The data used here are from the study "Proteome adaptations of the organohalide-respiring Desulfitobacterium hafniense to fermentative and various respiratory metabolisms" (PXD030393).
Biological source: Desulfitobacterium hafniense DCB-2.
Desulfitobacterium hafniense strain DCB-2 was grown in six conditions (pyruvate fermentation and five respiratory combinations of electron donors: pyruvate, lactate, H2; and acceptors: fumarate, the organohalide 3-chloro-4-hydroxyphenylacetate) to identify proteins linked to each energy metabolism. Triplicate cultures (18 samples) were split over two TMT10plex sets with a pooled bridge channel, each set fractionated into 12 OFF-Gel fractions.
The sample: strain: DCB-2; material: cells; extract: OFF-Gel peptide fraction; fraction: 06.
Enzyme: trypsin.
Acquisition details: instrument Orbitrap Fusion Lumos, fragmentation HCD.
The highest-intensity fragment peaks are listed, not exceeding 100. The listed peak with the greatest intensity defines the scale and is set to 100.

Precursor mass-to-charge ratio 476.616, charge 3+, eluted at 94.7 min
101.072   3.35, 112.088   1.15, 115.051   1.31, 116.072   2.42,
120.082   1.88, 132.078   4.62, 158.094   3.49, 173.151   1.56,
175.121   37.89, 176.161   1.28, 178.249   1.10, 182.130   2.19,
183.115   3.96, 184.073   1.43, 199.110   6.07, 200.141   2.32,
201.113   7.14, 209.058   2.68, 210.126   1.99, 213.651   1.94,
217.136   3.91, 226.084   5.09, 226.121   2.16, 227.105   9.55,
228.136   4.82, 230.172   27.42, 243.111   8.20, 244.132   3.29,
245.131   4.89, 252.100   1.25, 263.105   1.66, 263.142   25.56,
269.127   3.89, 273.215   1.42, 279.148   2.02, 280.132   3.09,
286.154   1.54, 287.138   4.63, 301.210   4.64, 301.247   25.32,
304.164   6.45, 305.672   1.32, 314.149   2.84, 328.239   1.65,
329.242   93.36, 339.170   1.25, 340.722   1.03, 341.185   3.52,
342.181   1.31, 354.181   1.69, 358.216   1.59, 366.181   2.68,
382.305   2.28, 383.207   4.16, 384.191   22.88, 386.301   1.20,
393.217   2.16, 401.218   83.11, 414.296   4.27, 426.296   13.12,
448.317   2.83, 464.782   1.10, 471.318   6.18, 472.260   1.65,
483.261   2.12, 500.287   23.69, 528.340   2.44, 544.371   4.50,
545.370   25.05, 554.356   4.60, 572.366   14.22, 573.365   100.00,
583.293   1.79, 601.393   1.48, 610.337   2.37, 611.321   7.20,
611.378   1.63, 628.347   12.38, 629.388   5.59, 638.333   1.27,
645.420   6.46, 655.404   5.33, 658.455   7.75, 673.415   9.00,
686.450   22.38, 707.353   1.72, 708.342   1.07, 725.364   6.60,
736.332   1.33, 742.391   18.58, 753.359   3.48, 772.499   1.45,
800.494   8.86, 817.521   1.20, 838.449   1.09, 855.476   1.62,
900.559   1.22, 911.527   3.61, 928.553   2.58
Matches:
1) (tmt)-VPFLNQVPER [high, 99%]
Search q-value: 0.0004
Protein match: Glycolate oxidase iron-sulfur subunit (Dhaf_4384, B8FVI7)
Taxon: Desulfitobacterium hafniense
Residues the ladder does not order: none
Peak annotations:
101.072: imm Q
112.088: imm R-NH3
120.082: imm F
158.094: y1-NH3
175.121: y1
199.110: internal PE-CO
200.141: internal LN-CO
201.113: y3 2+
217.136: internal PF-CO
227.105: internal PE
228.136: internal LN
230.172: whole tag
243.111: internal NQ
245.131: internal PF
286.154: y2-H2O
287.138: y2-NH3
301.247: a1
304.164: y2
305.672: y5-H2O 2+
329.242: b1
342.181: internal NQV
358.216: internal PFL
383.207: y3-H2O
384.191: y3-NH3
401.218: y3
426.296: b2
472.260: internal PFLN
483.261: y4-NH3
500.287: y4
545.370: a3
573.365: b3
610.337: y5-H2O
611.321: y5-NH3
628.347: y5
658.455: a4
686.450: b4
725.364: y6-NH3
742.391: y6
772.499: a5
800.494: b5
838.449: y7-NH3
855.476: y7
900.559: a6
911.527: b6-NH3
928.553: b6